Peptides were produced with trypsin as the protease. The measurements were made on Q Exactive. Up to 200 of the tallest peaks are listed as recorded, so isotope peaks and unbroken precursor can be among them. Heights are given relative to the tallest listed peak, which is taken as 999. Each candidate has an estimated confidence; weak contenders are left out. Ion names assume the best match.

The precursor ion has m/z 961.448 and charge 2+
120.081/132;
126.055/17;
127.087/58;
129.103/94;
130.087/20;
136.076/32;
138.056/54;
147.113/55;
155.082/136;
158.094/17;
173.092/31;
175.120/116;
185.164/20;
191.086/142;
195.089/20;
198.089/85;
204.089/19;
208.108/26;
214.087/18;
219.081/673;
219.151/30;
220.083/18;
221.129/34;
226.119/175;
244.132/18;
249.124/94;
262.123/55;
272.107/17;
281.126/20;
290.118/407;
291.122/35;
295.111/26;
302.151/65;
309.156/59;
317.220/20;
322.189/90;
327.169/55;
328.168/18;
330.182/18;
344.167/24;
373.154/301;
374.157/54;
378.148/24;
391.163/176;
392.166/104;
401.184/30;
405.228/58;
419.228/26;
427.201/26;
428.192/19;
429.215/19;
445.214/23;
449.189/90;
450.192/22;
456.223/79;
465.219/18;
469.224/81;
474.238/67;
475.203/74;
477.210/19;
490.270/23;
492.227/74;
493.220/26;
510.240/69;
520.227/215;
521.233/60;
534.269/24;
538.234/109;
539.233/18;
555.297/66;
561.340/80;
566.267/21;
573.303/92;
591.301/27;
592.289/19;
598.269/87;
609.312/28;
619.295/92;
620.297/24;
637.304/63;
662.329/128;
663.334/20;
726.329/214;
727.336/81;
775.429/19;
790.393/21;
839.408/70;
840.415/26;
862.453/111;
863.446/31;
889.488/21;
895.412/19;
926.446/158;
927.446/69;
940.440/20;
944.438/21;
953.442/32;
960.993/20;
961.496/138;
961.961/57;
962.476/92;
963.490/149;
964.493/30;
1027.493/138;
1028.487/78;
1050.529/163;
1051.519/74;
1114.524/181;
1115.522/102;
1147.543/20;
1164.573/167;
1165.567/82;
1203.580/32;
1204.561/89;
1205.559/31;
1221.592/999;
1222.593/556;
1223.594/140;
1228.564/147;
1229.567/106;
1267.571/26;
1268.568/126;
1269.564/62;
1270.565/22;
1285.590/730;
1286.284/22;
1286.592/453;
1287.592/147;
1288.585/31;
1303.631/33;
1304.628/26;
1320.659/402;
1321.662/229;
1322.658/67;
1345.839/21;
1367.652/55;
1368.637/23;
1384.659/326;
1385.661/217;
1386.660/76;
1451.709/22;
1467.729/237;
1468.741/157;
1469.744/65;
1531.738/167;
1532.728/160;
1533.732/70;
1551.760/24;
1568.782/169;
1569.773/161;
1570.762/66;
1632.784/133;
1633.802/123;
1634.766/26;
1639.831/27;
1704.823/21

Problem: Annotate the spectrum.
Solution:
* 175.120 = y1
* 322.189 = y2
* 469.224 = y3
* 598.269 = y4
* 726.329 = y5
* 839.408 = y6
* 926.446 = y7
* 1027.493 = y8
* 1114.524 = y9
* 1228.564 = y10
* 1285.590 = y11
* 1384.659 = y12
* 1531.738 = y13
* 1632.784 = y14
* 219.081 = b2
* 290.118 = b3
* 391.163 = b4
* 538.234 = b5
* 637.304 = b6
* 158.094 = y1-NH3
* 405.228 = y3-CH4SO
* 534.269 = y4-CH4SO
* 662.329 = y5-CH4SO
* 963.490 = y8-CH4SO
* 1050.529 = y9-CH4SO
* 1164.573 = y10-CH4SO
* 1221.592 = y11-CH4SO
* 1267.571 = y11-H2O
* 1268.568 = y11-NH3
* 1320.659 = y12-CH4SO
* 1467.729 = y13-CH4SO
* 1568.782 = y14-CH4SO
* 155.082 = b2-CH4SO
* 226.119 = b3-CH4SO
* 272.107 = b3-H2O
* 327.169 = b4-CH4SO
* 373.154 = b4-H2O
* 474.238 = b5-CH4SO
* 520.227 = b5-H2O
* 573.303 = b6-CH4SO
* 619.295 = b6-H2O
* 191.086 = a2
* 262.123 = a3
* 510.240 = a5
* 609.312 = a6
* 173.092 = internal AT
* 221.129 = internal TF-CO
* 244.132 = internal AAT
* 249.124 = internal TF
* 295.111 = internal M(+15.99)F
* 419.228 = internal ATFV
* 120.081 = imm. F
* 220.083 = b2 13C
* 291.122 = b3 13C
* 374.157 = b4-H2O 13C
* 521.233 = b5-H2O 13C
* 539.233 = b5 13C
* 620.297 = b6-H2O 13C
* 663.334 = y5-CH4SO 13C
* 727.336 = y5 13C
* 840.415 = y6 13C
* 927.446 = y7 13C
* 964.493 = y8-CH4SO 13C
* 1115.522 = y9 13C
* 1165.567 = y10-CH4SO 13C
* 1222.593 = y11-CH4SO 13C
* 1223.594 = y11-CH4SO 13C2
* 1229.567 = y10 13C
* 1269.564 = y11-NH3 13C
* 1270.565 = y11-NH3 13C2
* 1286.592 = y11 13C
* 1287.592 = y11 13C2
* 1288.585 = y11 13C3
* 1321.662 = y12-CH4SO 13C
* 1322.658 = y12-CH4SO 13C2
* 1385.661 = y12 13C
* 1386.660 = y12 13C2
* 1468.741 = y13-CH4SO 13C
* 1469.744 = y13-CH4SO 13C2
* 1569.773 = y14-CH4SO 13C

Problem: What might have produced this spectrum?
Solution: M(+15.99)AATFVGNSTSIQEM(+15.99)FR (confidence 0.99)

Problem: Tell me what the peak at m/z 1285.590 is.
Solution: m/z 1285.590 is assigned as y11, that is, the last 11 residues (GNSTSIQEMFR), charge 1+.

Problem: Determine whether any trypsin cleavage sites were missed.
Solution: No.